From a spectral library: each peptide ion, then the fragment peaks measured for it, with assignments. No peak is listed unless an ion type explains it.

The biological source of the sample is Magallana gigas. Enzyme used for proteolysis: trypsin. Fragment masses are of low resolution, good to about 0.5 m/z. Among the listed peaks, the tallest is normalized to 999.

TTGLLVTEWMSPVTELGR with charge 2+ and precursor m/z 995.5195
add_peak(468.24, 49) (b5-H2O)
add_peak(567.37, 118) (b6-H2O)
add_peak(575.30, 126) (y5)
add_peak(585.34, 104) (b6)
add_peak(686.53, 48) (b7)
add_peak(771.42, 602) (y7)
add_peak(772.43, 184) (y7 isotope)
add_peak(797.38, 179) (b8-H2O)
add_peak(798.49, 75) (b8-H2O isotope)
add_peak(809.38, 62) (y14++)
add_peak(815.41, 86) (b8)
add_peak(858.42, 999) (y8)
add_peak(859.42, 320) (y8 isotope)
add_peak(971.49, 88) (y9-H2O)
add_peak(983.50, 99) (b9-H2O)
add_peak(986.78, 124) (p-H2O++)
add_peak(989.44, 198) (y9)
add_peak(1114.45, 217) (b10-H2O)
add_peak(1115.45, 98) (b10-H2O isotope)
add_peak(1132.49, 333) (b10)
add_peak(1133.51, 179) (b10 isotope)
add_peak(1175.52, 593) (y10)
add_peak(1176.51, 307) (y10 isotope)
add_peak(1201.52, 117) (b11-H2O)
add_peak(1202.51, 69) (b11-H2O isotope)
add_peak(1219.58, 117) (b11)
add_peak(1220.56, 90) (b11 isotope)
add_peak(1304.55, 198) (y11)
add_peak(1305.50, 97) (y11 isotope)
add_peak(1405.57, 455) (y12)
add_peak(1406.58, 308) (y12 isotope)
add_peak(1504.70, 151) (y13)
add_peak(1505.69, 94) (y13 isotope)
add_peak(1758.90, 75) (b16)
add_peak(1760.01, 47) (b16 isotope)
Confidence: confident, 99%

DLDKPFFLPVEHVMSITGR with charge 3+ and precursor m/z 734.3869
add_peak(613.55, 294) (y11++)
add_peak(620.20, 154) (y16+++)
add_peak(658.58, 105) (y17+++)
add_peak(664.38, 425) (y6)
add_peak(665.37, 87) (y6 isotope)
add_peak(696.23, 163) (y18+++)
add_peak(716.38, 109) (b6)
add_peak(720.05, 238) (b12++)
add_peak(763.44, 163) (y7)
add_peak(764.41, 59) (y7 isotope)
add_peak(769.65, 253) (b13++)
add_peak(865.71, 999) (y15++)
add_peak(900.48, 126) (y8)
add_peak(901.62, 57) (y8 isotope)
add_peak(976.53, 102) (b8)
add_peak(977.60, 72) (b8 isotope)
add_peak(1225.68, 139) (y11)
add_peak(1226.76, 107) (y11 isotope)
Confidence: confident, 99%

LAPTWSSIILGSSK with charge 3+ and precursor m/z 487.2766
add_peak(185.12, 115) (b2)
add_peak(246.18, 44) (y5++)
add_peak(302.83, 168) (y6++)
add_peak(321.27, 104) (y3)
add_peak(359.35, 62) (y7++)
add_peak(378.27, 959) (y4)
add_peak(379.29, 58) (y4 isotope)
add_peak(402.79, 45) (y8++)
add_peak(419.73, 301) (b8-H2O++)
add_peak(428.87, 240) (b8++)
add_peak(541.87, 999) (b10++)
add_peak(569.25, 145) (b5)
add_peak(570.43, 170) (b11++)
add_peak(604.37, 510) (y6)
add_peak(605.42, 82) (y6 isotope)
add_peak(614.03, 55) (b12++)
add_peak(629.34, 83) (y12-H2O++)
add_peak(638.45, 690) (y12++)
add_peak(656.37, 68) (b6)
add_peak(717.50, 59) (y7)
add_peak(725.35, 108) (b7-H2O)
add_peak(743.44, 125) (b7)
add_peak(838.44, 50) (b8-H2O)
add_peak(856.41, 276) (b8)
add_peak(857.40, 61) (b8 isotope)
add_peak(969.45, 222) (b9)
add_peak(970.53, 71) (b9 isotope)
Confidence: confident, 99%